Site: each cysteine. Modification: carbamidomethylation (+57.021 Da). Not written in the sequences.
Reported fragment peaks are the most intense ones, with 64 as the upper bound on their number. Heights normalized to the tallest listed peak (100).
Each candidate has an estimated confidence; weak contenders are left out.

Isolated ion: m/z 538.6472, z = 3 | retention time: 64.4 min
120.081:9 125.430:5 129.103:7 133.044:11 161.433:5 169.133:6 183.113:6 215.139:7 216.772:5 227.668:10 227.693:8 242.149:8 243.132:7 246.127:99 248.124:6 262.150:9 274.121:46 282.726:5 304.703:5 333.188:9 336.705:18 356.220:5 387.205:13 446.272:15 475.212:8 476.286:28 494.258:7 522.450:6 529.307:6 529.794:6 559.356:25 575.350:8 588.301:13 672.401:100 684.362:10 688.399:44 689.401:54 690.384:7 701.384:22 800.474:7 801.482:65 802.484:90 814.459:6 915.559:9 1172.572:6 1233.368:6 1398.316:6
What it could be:
1) SSK[Carbamyl]ELLLQPVTISR (60%)
2) [Carbamyl]-SSKELLLQPVTISR (25%)
Same sequence; the site is what is uncertain.
Protein match: Actin-related protein 2/3 complex subunit 4 (ARPC4, P59998)
Position in protein: 42-55
Measured neutral mass: 1612.920 Da
Marked peaks (first sequence):
120.081 9 unassigned
125.430 5 unassigned
129.103 7 unassigned
133.044 11 unassigned
161.433 5 unassigned
169.133 6 unassigned
183.113 6 unassigned
215.139 7 unassigned
216.772 5 unassigned
227.668 10 unassigned
227.693 8 unassigned
242.149 8 unassigned
243.132 7 unassigned
246.127 99 unassigned
248.124 6 unassigned
262.150 9 y2
274.121 46 unassigned
282.726 5 unassigned
304.703 5 unassigned
333.188 9 unassigned
336.705 18 y6++
356.220 5 internal ELL
387.205 13 unassigned
446.272 15 unassigned
475.212 8 b4
476.286 28 y4
494.258 7 unassigned
522.450 6 unassigned
529.307 6 unassigned
529.794 6 unassigned
559.356 25 unassigned
575.350 8 y5
588.301 13 b5
672.401 100 y6
684.362 10 b6-NH3
688.399 44 unassigned
689.401 54 unassigned
690.384 7 unassigned
701.384 22 b6
800.474 7 y7
801.482 65 unassigned
802.484 90 unassigned
814.459 6 b7
915.559 9 unassigned
1172.572 6 unassigned
1233.368 6 unassigned
1398.316 6 unassigned

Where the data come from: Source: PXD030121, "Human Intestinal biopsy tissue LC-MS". The biological source of the sample is Homo sapiens. Conditions of this sample: material: colon biopsy tissue; clinical group: severe ulcerative colitis; treatment: none (no infliximab history). The proteins underwent trypsin digestion. Acquisition: HCD on Orbitrap Exploris 480.